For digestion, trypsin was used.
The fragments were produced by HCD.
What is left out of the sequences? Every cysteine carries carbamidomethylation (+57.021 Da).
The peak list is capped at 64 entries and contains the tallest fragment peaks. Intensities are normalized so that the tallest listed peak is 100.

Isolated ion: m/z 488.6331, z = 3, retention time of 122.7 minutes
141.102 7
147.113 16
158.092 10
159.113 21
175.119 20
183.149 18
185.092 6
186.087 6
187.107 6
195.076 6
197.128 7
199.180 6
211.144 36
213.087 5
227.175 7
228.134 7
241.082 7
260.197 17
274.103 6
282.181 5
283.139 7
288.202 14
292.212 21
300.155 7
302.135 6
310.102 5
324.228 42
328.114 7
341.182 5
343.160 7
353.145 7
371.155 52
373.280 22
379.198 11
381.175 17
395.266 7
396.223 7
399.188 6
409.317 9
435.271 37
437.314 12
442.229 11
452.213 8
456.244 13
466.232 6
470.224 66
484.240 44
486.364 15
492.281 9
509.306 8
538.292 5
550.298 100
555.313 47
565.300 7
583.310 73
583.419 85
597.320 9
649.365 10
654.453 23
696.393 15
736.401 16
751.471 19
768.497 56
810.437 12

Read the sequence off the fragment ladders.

Given a precursor m/z of 488.6331 and a charge of 3+, the neutral mass equals 1462.877 Da.

Reading from the C-terminal end, the y series starts at water plus a proton (19.018):
y1 147.113: +128.095 = K
y2 260.197: +113.084 = L/I
y3 373.280: +113.083 = L/I
y4 486.364: +113.084 = L/I
y5 583.419: +97.055 = P
y6 654.453: +71.034 = A
y7 768.497: +114.044 = N
Delta mass, final y ion to intact peptide (MH+): 695.39 = unidentified residues

b ladder (N-terminus first), start = proton (1.007):
b2 197.128: +196.121 = a gap that may be P + V (this step gives no order)
b4 341.182: +144.054 = a gap that may be G + S (this step gives no order)
b5 470.224: +129.042 = E
b6 583.310: +113.086 = L/I
b7 696.393: +113.083 = L/I
b8 810.437: +114.044 = N

The steps fix <196.121><144.054>ELLNAPLLLK, where a mass stands for residues that they leave open. I and L are not distinguished.

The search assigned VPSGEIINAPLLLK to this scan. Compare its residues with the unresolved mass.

196.121 = VP (calculated 196.121)
144.054 = SG (calculated 144.053)
Calculated mass 1462.876 Da; observed 1462.877 Da.

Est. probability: 99%
Annotated peaks:
- y5, 583.419
- b6, 583.310
- b5, 470.224
- y7, 768.497
- int. PSGE, 371.155
- a6, 555.313
- int. PSGEI, 484.240
- int. PLL, 324.228
- y6, 654.453
- y3, 373.280
- y5++, 292.212
- y7-NH3, 751.471
- y2, 260.197
- y1, 147.113
- b7, 696.393
- y4, 486.364
- int. PLLL, 437.314
- b8, 810.437
- a5, 442.229
- int. PSGEII, 597.320
- b5-H2O, 452.213
- b6-H2O, 565.300
- int. NAP, 283.139
- b2, 197.128
- int. INAP, 396.223
- int. GEI, 300.155
- int. APLL, 395.266
- int. SGE, 274.103
- b4, 341.182
- int. APL, 282.181